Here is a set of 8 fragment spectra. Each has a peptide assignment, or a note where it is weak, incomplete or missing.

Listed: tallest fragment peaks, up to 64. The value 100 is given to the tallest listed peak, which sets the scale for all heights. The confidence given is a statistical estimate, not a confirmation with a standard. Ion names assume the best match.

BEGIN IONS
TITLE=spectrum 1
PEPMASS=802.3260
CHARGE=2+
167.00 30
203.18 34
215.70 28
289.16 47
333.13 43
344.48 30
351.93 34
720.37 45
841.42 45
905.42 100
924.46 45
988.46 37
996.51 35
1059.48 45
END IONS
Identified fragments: {"289.16": "y3 +GGR"}
Leading candidate: GHDSSSQSDHYGGGGR
Reliability: 60%

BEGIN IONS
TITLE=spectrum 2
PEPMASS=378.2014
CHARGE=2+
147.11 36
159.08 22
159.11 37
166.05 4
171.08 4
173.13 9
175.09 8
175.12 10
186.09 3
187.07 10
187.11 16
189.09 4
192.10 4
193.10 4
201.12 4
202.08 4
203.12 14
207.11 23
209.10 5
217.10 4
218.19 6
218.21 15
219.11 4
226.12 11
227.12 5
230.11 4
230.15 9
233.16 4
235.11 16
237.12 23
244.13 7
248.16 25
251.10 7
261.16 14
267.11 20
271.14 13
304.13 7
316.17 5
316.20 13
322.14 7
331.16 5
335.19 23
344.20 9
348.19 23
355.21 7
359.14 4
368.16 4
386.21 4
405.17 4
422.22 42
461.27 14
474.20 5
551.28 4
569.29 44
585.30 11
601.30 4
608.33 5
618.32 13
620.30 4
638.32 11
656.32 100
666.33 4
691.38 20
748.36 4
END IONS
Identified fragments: {"147.11": "y1 +K", "248.16": "y2 +T", "335.19": "y3 +S", "422.22": "y4 +S", "569.29": "y5 +F", "656.32": "y6 +S", "187.11": "b2 +VS", "230.15": "y2-H2O", "551.28": "y5-H2O", "638.32": "y6-H2O", "316.17": "b3-H2O", "159.11": "a2", "171.08": "internal-ST-H2O", "189.09": "internal-ST", "207.11": "internal-SF-CO", "217.10": "internal-SF-H2O", "235.11": "internal-SF", "304.13": "internal-SFS-H2O", "322.14": "internal-SFS"}
Leading candidate: VSFSSTK
Reliability: 99%
Molecular formula: C33H54N8O12
Theoretical neutral mass: 754.3861 Da
Mass error: +2.8 ppm
Matched intensity: 52%
Cleavages seen: 6 of 6

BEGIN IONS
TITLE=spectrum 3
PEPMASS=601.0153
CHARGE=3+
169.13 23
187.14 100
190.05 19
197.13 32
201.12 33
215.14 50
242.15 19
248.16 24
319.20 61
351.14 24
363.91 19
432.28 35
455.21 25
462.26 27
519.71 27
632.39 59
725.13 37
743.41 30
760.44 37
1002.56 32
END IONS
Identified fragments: {"248.16": "y2 +TK", "319.20": "y3 +A", "432.28": "y4 +L", "632.39": "y6 +SL", "215.14": "b2 +TL", "197.13": "b2-H2O", "187.14": "a2", "201.12": "internal-SL"}
Leading candidate: TLQTLEIELQSLLATK
Reliability: 90%
Molecular formula: C80H141N19O27
Theoretical neutral mass: 1800.0244 Da
Mass error: -0.2 ppm
Matched intensity: 55%
Cleavages seen: 5 of 15

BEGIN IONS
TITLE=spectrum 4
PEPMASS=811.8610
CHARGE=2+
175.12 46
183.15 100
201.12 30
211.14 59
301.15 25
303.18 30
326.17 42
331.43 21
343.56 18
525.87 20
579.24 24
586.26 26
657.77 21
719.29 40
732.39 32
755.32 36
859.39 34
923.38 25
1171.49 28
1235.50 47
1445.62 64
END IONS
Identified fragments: {"175.12": "y1 +R", "303.18": "y2 +Q", "923.38": "y7", "755.32": "y12^2", "211.14": "b2 +IP", "859.39": "y7-CH4SO", "1445.62": "y12-CH4SO", "183.15": "a2", "326.17": "internal-PID"}
Leading candidate: IPIDNM[+15.9949]TNEM[+15.9949]EQR
Reliability: 90%
Molecular formula: C64H107N19O26S2
Theoretical neutral mass: 1621.7076 Da
Mass error: -0.1 ppm
Matched intensity: 57%
Cleavages seen: 5 of 12

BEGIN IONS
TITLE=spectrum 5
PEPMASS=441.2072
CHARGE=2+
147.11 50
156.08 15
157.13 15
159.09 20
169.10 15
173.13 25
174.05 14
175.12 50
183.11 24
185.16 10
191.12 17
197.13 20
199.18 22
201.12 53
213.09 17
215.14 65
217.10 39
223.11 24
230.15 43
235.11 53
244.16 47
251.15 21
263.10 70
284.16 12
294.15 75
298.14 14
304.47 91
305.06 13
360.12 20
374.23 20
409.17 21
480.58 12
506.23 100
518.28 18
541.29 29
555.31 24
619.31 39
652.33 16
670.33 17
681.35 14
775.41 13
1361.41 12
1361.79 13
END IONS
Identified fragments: {"147.11": "y1 +K", "294.15": "y2 +M[+15.9949]", "409.17": "y3 +D", "506.23": "y4 +P", "619.31": "y5 +L", "263.10": "b2 +FD", "230.15": "y2-CH4SO", "555.31": "y5-CH4SO", "235.11": "a2", "360.12": "internal-PDM[+15.9949]"}
Leading candidate: FDLPDM[+15.9949]K
Reliability: 99%
Molecular formula: C39H60N8O13S
Theoretical neutral mass: 880.4001 Da
Mass error: -0.2 ppm
Matched intensity: 38%
Cleavages seen: 5 of 6

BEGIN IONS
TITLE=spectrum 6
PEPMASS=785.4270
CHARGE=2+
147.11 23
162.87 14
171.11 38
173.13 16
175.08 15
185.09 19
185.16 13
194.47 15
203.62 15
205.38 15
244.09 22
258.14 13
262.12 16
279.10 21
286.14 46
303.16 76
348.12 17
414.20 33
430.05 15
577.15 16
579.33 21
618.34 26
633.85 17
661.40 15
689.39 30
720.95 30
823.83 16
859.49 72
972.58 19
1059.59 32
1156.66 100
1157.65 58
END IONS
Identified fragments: {"147.11": "y1 +K", "618.34": "y5", "689.39": "y6 +A", "859.49": "y8 +GL", "972.58": "y9 +I", "1156.66": "y11 +PS", "171.11": "b2 +LG", "286.14": "b3 +D", "414.20": "b4 +Q", "258.14": "a3", "185.09": "internal-PS", "244.09": "internal-DQ"}
Leading candidate: LGDQPSIGLAQTLEK
Reliability: 99%
Molecular formula: C68H116N18O24
Theoretical neutral mass: 1568.8410 Da
Mass error: -1.0 ppm
Matched intensity: 49%
Cleavages seen: 8 of 14

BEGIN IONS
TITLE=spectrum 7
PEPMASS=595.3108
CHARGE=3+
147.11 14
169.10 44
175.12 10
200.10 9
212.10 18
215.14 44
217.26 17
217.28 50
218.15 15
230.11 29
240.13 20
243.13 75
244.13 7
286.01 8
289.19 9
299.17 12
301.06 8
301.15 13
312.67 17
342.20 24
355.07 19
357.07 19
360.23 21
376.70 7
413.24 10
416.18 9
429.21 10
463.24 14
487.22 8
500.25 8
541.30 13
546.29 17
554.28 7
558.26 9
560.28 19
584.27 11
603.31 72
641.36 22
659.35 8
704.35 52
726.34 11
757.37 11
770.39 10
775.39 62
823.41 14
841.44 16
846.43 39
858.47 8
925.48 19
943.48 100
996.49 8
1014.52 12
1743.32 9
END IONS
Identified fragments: {"147.11": "y1 +K", "218.15": "y2 +A", "289.19": "y3 +A", "360.23": "y4 +A", "546.29": "y6 +GE", "603.31": "y7 +G", "704.35": "y8 +T", "775.39": "y9 +A", "846.43": "y10 +A", "943.48": "y11 +P", "1014.52": "y12 +A", "243.13": "b2 +LE", "342.20": "b3 +V", "413.24": "b4 +A", "541.30": "b5 +Q", "770.39": "b7 +TQ", "841.44": "b8 +A", "757.37": "y9-H2O", "925.48": "y11-H2O", "463.24": "y11-H2O^2", "215.14": "a2", "169.10": "internal-AP", "200.10": "internal-AQ", "212.10": "internal-QT-H2O", "230.11": "internal-QT", "240.13": "internal-APA", "299.17": "internal-VAQ", "301.15": "internal-AQT"}
Leading candidate: LEVAQTQAPAATGGEAAAK
Reliability: 99%
Molecular formula: C75H126N22O28
Theoretical neutral mass: 1782.9112 Da
Mass error: -0.3 ppm
Matched intensity: 71%
Cleavages seen: 15 of 18

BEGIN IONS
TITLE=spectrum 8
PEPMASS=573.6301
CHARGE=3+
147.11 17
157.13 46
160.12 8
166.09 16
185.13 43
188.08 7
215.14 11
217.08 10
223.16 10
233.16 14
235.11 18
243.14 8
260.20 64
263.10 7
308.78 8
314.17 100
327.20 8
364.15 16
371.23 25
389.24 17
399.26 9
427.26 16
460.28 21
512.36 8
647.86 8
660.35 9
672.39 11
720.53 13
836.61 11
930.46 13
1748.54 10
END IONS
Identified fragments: {"147.11": "y1 +K", "260.20": "y2 +L", "672.39": "y5 +FQH", "930.46": "y7 +EE", "185.13": "b2 +AL", "157.13": "a2", "364.15": "internal-TDF"}
Leading candidate: ALTDFIQEEFQHLK
Reliability: 90%
Molecular formula: C79H119N19O24
Theoretical neutral mass: 1717.8675 Da
Mass error: +0.5 ppm
Matched intensity: 36%
Cleavages seen: 5 of 13

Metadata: Organism(s): Homo sapiens. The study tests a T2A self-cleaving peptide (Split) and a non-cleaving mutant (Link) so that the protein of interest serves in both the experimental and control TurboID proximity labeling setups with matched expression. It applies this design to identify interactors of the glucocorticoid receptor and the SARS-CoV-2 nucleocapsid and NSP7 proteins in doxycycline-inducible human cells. enzyme=trypsin. Spectra from Q Exactive HF. Multiply charged fragments may be listed at their singly charged m/z, since the data were charge-deconvoluted.